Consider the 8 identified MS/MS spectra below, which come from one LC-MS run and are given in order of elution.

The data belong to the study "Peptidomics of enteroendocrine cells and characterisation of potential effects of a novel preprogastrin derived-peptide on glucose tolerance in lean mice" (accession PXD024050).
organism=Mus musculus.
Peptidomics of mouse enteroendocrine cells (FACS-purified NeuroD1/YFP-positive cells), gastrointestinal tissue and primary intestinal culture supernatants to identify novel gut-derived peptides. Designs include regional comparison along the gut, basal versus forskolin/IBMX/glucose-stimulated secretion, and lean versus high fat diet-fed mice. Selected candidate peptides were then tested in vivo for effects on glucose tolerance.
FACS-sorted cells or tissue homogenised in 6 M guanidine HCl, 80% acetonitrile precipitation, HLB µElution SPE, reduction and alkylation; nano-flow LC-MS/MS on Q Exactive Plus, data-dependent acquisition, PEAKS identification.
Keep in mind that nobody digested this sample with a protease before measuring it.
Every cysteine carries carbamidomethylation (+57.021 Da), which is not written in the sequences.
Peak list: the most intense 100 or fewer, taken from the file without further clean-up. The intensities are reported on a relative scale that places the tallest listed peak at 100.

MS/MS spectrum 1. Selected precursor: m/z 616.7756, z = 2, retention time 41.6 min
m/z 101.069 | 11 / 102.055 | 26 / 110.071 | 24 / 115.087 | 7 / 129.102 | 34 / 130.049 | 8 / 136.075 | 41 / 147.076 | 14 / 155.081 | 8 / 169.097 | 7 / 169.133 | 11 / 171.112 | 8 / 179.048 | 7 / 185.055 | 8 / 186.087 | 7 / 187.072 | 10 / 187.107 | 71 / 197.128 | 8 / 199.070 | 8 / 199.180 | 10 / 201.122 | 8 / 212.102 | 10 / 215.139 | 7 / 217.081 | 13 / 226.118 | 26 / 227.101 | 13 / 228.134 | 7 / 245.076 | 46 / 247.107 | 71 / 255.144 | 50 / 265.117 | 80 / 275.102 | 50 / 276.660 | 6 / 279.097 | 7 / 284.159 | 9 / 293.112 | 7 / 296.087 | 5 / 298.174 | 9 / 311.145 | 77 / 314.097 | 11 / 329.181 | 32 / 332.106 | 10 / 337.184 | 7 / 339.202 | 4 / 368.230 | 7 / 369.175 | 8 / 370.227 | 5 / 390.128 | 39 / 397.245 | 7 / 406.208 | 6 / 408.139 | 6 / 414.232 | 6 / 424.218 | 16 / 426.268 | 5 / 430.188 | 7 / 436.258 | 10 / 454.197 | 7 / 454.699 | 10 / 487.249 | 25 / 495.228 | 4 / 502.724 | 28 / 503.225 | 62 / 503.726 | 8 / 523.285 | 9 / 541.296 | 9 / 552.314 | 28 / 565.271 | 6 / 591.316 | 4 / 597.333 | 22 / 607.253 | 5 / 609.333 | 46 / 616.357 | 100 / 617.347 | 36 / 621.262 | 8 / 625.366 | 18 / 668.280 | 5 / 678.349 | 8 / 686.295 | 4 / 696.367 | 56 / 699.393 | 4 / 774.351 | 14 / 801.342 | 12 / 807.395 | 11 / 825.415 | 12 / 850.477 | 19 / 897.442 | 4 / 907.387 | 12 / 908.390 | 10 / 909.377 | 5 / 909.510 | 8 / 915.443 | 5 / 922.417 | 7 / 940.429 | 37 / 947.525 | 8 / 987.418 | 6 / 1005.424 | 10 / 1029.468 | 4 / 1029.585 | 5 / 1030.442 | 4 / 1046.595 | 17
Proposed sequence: EYDESGPSIVH
Match confidence: 0.99
Chemical formula: C53H77N13O21; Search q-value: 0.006
Labelled peaks: 102.055 [a1] | 110.071 [H immonium] | 136.075 [Y immonium] | 255.144 [y2] | 265.117 [a2] | 275.102 [b2-H2O] | 276.660 [y5++] | 293.112 [b2] | 298.174 [int. PSI] | 314.097 [int. DES-H2O] | 332.106 [int. DES] | 368.230 [y3] | 390.128 [b3-H2O] | 397.245 [int. PSIV] | 408.139 [b3] | 552.314 [y5] | 591.316 [y6-H2O] | 609.333 [y6] | 678.349 [y7-H2O] | 696.367 [y7] | 807.395 [y8-H2O] | 825.415 [y8] | 922.417 [y9-H2O] | 940.429 [y9]

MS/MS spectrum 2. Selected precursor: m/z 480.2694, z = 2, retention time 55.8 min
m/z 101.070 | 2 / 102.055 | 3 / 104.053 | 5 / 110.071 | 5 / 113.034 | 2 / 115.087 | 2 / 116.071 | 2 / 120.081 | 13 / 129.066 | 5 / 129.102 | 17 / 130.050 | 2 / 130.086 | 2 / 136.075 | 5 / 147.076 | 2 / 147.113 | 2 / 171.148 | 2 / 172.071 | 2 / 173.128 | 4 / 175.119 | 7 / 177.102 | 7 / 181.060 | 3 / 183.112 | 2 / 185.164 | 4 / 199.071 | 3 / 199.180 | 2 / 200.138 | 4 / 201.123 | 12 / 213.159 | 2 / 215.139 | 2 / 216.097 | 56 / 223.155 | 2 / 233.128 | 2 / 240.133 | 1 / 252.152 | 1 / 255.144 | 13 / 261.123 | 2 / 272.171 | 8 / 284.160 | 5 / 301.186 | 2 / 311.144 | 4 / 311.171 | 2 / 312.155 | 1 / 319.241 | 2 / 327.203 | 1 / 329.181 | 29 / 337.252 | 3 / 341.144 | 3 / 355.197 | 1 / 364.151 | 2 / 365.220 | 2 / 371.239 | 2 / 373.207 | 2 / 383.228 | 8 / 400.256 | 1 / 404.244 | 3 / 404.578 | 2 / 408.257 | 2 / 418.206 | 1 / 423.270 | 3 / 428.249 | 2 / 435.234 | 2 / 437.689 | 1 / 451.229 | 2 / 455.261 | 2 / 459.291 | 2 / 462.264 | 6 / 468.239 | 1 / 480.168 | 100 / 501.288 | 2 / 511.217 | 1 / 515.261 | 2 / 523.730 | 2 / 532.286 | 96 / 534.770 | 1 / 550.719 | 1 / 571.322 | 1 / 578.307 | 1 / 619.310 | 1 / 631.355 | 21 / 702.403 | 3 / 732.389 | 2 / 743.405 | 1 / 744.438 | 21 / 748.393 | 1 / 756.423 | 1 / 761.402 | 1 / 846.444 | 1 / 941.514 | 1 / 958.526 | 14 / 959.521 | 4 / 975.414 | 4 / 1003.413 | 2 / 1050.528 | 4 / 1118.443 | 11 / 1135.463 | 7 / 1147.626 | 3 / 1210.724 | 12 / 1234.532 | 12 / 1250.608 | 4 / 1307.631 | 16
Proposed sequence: TNLVPYPR
Match confidence: 0.95
Chemical formula: C44H70N12O12; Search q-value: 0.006
Labelled peaks: 136.075 [Y immonium] | 175.119 [y1] | 185.164 [int. LV-CO] | 199.071 [b2-NH3] | 213.159 [int. LV] | 216.097 [b2] | 233.128 [int. PY-CO] | 255.144 [y2-NH3] | 261.123 [int. PY] | 272.171 [y2] | 301.186 [a3] | 311.171 [b3-H2O] | 312.155 [b3-NH3] | 327.203 [int. NLV] | 329.181 [b3] | 400.256 [a4] | 418.206 [y3-NH3] | 428.249 [b4] | 435.234 [y3] | 515.261 [y4-NH3] | 532.286 [y4] | 631.355 [y5] | 744.438 [y6] | 959.521 [p]

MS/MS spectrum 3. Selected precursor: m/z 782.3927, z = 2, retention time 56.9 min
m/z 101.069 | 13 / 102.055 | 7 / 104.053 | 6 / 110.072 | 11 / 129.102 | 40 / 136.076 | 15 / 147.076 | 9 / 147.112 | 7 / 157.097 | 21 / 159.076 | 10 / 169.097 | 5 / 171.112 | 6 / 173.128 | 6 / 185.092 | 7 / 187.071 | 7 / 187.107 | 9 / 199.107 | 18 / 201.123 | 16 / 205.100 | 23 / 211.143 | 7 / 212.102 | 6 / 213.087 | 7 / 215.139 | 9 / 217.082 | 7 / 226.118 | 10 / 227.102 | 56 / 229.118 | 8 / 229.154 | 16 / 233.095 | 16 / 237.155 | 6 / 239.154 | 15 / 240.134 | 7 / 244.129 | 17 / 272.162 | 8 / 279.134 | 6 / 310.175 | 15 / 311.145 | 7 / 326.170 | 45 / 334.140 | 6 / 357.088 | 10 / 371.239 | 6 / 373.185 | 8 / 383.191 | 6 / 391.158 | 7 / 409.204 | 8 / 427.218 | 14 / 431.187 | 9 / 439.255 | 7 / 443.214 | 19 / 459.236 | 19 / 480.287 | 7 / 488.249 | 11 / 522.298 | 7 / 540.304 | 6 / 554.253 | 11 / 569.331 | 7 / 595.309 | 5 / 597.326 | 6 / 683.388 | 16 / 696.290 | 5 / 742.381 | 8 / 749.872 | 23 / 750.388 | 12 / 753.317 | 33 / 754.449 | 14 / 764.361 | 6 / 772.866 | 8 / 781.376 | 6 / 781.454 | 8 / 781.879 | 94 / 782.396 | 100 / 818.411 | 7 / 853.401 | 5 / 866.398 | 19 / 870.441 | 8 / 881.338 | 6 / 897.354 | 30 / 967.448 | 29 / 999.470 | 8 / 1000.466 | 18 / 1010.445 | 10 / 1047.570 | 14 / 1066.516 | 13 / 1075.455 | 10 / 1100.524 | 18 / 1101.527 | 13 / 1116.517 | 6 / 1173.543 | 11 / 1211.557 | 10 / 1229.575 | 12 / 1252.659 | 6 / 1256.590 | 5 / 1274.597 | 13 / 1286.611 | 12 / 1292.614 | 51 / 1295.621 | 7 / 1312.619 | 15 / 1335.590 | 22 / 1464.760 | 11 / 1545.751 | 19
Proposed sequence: TGLPEVTIGKCSSNT
Match confidence: 0.90
Chemical formula: C64H110N18O25S; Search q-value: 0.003
Labelled peaks: 102.055 [y1-H2O] | 159.076 [b2] | 217.082 [y2-NH3] | 272.162 [b3] | 569.331 [a6] | 597.326 [b6] | 696.290 [y6] | 753.317 [y7] | 866.398 [y8] | 967.448 [y9] | 1066.516 [y10] | 1274.597 [y12-H2O] | 1292.614 [y12]
Probable co-eluting peptide: TMTQTEQFDAVYK (2+), giving 147.112 [y1] | 233.095 [b2] | 310.175 [y2] | 334.140 [b3] | 595.309 [y5] | 999.470 [y8] | 1100.524 [y9]

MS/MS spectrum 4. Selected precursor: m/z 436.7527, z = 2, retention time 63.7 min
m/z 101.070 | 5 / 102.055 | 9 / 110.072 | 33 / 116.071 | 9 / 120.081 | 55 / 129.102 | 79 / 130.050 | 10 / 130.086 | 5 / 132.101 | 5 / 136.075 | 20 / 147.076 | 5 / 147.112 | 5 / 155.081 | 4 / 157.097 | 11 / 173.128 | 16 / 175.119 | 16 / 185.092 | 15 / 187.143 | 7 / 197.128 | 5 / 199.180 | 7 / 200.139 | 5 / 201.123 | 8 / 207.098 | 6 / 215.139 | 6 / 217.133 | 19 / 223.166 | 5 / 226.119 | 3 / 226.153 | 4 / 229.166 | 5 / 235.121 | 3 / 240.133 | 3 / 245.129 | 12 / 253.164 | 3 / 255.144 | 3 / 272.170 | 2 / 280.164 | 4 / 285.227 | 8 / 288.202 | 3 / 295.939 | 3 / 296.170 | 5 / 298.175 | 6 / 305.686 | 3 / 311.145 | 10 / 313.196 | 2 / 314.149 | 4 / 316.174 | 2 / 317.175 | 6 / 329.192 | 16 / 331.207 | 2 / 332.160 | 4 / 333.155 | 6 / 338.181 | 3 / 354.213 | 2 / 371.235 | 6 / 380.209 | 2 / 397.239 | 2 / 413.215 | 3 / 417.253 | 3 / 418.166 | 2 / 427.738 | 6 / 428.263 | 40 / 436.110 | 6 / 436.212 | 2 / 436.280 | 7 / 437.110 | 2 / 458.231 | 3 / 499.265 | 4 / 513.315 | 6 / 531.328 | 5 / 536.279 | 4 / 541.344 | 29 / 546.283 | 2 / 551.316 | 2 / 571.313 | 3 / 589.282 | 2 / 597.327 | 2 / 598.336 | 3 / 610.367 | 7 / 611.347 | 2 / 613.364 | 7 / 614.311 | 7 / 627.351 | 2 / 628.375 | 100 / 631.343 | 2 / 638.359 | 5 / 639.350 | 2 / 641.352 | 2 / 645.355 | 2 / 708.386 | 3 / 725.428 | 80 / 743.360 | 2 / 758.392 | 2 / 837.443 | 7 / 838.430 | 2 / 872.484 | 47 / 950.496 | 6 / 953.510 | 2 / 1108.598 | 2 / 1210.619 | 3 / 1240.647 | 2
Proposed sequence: FPSIVGRP
Match confidence: 0.99
Chemical formula: C41H65N11O10; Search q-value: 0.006
Labelled peaks: 116.071 [y1] | 120.081 [F immonium] | 129.102 [int. VG-CO] | 157.097 [int. VG] | 173.128 [int. SI-CO] | 185.092 [int. PS] | 201.123 [int. SI] | 217.133 [a2] | 245.129 [b2] | 255.144 [y2-NH3] | 272.170 [y2] | 280.164 [int. PSI-H2O] | 298.175 [int. PSI] | 305.686 [y6-H2O++] | 313.196 [int. VGR] | 314.149 [b3-H2O] | 329.192 [y3] | 332.160 [b3] | 354.213 [y7-H2O++] | 428.263 [y4] | 541.344 [y5] | 610.367 [y6-H2O] | 611.347 [y6-NH3] | 628.375 [y6] | 725.428 [y7]

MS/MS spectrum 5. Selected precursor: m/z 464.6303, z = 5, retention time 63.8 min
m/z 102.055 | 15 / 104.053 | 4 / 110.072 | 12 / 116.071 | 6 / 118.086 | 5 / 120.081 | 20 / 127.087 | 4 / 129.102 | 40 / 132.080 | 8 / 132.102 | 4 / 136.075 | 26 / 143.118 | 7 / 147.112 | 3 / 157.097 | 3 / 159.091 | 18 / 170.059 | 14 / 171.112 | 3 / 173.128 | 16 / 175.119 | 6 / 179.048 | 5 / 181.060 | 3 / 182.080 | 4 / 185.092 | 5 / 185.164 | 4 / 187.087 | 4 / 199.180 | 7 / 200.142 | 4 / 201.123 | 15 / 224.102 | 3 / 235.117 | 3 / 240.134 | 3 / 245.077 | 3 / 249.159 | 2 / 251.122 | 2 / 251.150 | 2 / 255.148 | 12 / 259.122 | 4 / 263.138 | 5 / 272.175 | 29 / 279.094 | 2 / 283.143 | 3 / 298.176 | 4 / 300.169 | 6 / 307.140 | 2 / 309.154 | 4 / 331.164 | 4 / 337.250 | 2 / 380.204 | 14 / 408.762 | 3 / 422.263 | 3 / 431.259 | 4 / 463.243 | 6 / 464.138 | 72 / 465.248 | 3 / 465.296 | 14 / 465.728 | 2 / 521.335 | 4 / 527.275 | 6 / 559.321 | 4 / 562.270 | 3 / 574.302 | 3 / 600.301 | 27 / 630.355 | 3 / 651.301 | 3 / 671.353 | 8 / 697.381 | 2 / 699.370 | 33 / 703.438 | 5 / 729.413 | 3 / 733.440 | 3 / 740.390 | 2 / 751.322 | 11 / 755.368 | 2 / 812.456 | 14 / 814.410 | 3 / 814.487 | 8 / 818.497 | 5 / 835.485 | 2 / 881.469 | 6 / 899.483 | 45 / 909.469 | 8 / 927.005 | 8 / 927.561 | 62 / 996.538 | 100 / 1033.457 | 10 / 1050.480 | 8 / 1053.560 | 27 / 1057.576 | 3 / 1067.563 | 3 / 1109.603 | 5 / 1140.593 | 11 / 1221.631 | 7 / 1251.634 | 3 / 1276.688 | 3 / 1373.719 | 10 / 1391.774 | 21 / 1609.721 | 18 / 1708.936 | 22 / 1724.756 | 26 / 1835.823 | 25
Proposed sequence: WISKQEYDESGPSIVHRKC
Match confidence: 0.99
Chemical formula: C101H155N29O32S; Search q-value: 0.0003
Labelled peaks: 102.055 [E immonium] | 110.072 [H immonium] | 136.075 [Y immonium] | 157.097 [int. PS-CO] | 159.091 [W immonium] | 173.128 [int. IS-CO] | 179.048 [y1] | 185.092 [int. PS] | 201.123 [int. IS] | 245.077 [int. DE] | 272.175 [a2] | 279.094 [int. YD] | 298.176 [int. PSI] | 300.169 [b2] | 307.140 [y2] | 422.263 [int. HRK] | 600.301 [y4] | 699.370 [y5] | 755.368 [b6-NH3] | 812.456 [y6] | 881.469 [y7-H2O] | 899.483 [y7] | 996.538 [y8] | 1033.457 [b8-NH3] | 1050.480 [b8] | 1053.560 [y9] | 1140.593 [y10] | 1251.634 [y11-H2O]

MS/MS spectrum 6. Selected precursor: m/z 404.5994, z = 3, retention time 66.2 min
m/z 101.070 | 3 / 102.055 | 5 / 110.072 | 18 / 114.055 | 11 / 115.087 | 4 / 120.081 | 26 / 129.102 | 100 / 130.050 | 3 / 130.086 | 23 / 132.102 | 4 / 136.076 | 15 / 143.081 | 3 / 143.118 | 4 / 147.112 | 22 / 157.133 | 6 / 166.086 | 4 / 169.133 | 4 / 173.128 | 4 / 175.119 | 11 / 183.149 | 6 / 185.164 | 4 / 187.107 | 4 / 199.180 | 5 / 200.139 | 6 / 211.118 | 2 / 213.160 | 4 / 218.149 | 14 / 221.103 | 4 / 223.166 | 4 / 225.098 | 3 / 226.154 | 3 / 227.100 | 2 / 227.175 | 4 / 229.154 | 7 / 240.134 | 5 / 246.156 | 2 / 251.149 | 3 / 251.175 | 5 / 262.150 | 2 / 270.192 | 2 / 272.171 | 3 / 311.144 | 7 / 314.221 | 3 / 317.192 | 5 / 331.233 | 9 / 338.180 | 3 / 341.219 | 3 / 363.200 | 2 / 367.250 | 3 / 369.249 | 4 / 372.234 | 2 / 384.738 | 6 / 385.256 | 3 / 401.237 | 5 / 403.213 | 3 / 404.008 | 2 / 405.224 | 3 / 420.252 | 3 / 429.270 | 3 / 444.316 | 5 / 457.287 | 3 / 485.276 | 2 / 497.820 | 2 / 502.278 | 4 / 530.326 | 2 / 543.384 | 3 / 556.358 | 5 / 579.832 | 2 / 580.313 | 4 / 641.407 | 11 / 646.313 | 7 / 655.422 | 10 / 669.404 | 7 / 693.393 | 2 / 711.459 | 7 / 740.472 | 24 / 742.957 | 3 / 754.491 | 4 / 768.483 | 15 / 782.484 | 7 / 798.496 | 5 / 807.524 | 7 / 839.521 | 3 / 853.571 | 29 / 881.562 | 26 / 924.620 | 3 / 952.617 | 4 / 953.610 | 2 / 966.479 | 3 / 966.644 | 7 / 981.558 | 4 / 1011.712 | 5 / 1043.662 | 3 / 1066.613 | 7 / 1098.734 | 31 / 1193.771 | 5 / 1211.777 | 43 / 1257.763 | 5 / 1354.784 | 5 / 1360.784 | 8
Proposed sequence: [Acetyl]-ASKRALVILAK
Match confidence: 0.99
Chemical formula: C55H102N16O14; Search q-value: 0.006
Labelled peaks: 114.055 [b1] | 129.102 [y1-H2O] | 130.086 [y1-NH3] | 147.112 [y1] | 200.139 [y2-H2O] | 218.149 [y2] | 331.233 [y3] | 372.234 [int. SKR] | 384.738 [b7++] | 444.316 [y4] | 457.287 [a4] | 485.276 [b4] | 497.820 [b9++] | 543.384 [y5] | 641.407 [a6] | 669.404 [b6] | 881.562 [b8] | 1011.712 [y9] | 1098.734 [y10] | 1211.777 [p]

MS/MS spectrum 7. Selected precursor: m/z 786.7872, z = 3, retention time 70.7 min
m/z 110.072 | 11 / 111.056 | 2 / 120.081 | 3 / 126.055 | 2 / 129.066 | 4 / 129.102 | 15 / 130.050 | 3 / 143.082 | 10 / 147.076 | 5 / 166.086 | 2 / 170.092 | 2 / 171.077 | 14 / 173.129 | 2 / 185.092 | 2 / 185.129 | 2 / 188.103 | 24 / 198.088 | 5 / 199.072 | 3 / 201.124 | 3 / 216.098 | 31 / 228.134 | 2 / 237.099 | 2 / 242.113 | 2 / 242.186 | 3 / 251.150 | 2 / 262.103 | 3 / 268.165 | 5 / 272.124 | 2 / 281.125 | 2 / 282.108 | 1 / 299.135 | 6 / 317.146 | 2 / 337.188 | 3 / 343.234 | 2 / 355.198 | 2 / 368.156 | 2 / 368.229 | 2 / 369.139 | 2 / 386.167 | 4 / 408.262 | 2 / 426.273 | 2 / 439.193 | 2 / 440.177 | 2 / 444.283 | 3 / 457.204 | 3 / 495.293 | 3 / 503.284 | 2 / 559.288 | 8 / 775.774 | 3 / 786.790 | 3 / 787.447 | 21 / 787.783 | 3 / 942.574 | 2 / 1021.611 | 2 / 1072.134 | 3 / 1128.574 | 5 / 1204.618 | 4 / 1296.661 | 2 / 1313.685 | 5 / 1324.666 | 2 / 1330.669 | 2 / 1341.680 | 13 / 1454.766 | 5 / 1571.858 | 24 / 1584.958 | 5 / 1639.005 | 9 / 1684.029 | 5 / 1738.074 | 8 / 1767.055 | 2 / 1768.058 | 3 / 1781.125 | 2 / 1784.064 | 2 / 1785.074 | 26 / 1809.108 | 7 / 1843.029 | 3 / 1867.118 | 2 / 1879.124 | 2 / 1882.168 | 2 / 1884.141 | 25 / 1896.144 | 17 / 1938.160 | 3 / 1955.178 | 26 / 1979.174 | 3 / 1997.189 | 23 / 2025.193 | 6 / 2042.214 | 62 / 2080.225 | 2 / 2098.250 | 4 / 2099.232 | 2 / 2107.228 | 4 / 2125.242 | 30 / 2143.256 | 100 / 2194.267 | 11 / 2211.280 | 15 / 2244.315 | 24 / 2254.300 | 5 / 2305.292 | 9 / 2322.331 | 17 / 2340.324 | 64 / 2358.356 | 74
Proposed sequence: NTTSAVTVKSAIRRLKELKDQ
Match confidence: 0.99
Chemical formula: C100H180N32O33; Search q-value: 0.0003
Labelled peaks: 129.066 [y1-H2O] | 130.050 [y1-NH3] | 147.076 [y1] | 173.129 [int. VT-CO] | 185.129 [int. AI] | 188.103 [a2] | 198.088 [b2-H2O] | 199.072 [b2-NH3] | 201.124 [int. VT] | 216.098 [b2] | 242.186 [int. LK] | 262.103 [y2] | 299.135 [b3-H2O] | 317.146 [b3] | 386.167 [b4-H2O] | 457.204 [b5-H2O] | 503.284 [y4] | 786.790 [p+++] | 942.574 [y16++] | 1021.611 [y18++] | 1072.134 [y19++] | 1584.958 [y13] | 1684.029 [y14] | 1767.055 [y15-H2O] | 1768.058 [y15-NH3] | 1785.074 [y15] | 1867.118 [y16-NH3] | 1884.141 [y16] | 1938.160 [y17-NH3] | 1955.178 [y17] | 2025.193 [y18-NH3] | 2042.214 [y18] | 2080.225 [b19-NH3] | 2125.242 [y19-H2O] | 2143.256 [y19] | 2194.267 [b20-H2O] | 2244.315 [y20] | 2358.356 [p]

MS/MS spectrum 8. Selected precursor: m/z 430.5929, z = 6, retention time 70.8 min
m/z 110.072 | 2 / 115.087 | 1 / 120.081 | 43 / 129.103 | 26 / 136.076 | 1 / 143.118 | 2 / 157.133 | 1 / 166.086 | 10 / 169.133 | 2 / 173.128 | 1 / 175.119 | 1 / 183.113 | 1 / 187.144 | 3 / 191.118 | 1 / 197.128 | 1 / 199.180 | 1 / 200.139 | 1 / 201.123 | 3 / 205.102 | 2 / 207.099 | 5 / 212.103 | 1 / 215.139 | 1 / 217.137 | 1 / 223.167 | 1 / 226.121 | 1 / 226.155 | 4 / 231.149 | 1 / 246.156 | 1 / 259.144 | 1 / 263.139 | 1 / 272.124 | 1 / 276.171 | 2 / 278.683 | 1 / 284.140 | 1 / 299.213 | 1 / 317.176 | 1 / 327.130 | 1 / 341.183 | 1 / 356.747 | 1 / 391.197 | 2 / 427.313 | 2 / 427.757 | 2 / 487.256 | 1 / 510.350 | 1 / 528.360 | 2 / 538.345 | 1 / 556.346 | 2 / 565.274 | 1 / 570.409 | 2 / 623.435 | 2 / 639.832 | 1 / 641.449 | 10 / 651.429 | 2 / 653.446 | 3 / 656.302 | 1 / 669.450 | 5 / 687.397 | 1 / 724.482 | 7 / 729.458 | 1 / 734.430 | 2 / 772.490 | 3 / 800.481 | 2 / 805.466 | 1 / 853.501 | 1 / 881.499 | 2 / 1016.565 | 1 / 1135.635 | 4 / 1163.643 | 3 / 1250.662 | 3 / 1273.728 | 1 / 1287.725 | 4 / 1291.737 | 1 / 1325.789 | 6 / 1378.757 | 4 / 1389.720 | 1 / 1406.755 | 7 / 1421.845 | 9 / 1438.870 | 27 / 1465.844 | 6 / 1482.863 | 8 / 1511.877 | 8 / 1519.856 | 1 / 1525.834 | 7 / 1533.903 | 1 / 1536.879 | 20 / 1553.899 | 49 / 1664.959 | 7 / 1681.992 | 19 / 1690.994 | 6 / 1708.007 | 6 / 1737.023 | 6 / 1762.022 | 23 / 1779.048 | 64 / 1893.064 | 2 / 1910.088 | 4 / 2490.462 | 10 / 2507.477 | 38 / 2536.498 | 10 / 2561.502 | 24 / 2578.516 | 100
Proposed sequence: AKRVTIMPKDIQLARRIRGERA
Match confidence: 0.90
Chemical formula: C110H200N40O29S; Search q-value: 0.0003
Labelled peaks: 173.128 [int. VT-CO] | 183.113 [b2-NH3] | 187.144 [int. TI-CO] | 197.128 [int. TI-H2O] | 200.139 [b2] | 201.123 [int. VT] | 215.139 [int. TI] | 226.155 [int. PK] | 246.156 [y2] | 278.683 [b5++] | 341.183 [int. PKD] | 427.757 [p-NH3^6] | 538.345 [b5-H2O] | 651.429 [b6-H2O] | 772.490 [a7] | 800.481 [b7] | 1325.789 [y11] | 1421.845 [y12-NH3] | 1438.870 [y12] | 1536.879 [y13-NH3] | 1553.899 [y13] | 1664.959 [y14-NH3] | 1681.992 [y14] | 1762.022 [y15-NH3] | 1779.048 [y15] | 1893.064 [y16-NH3] | 1910.088 [y16] | 2490.462 [y21-NH3] | 2507.477 [y21] | 2578.516 [p]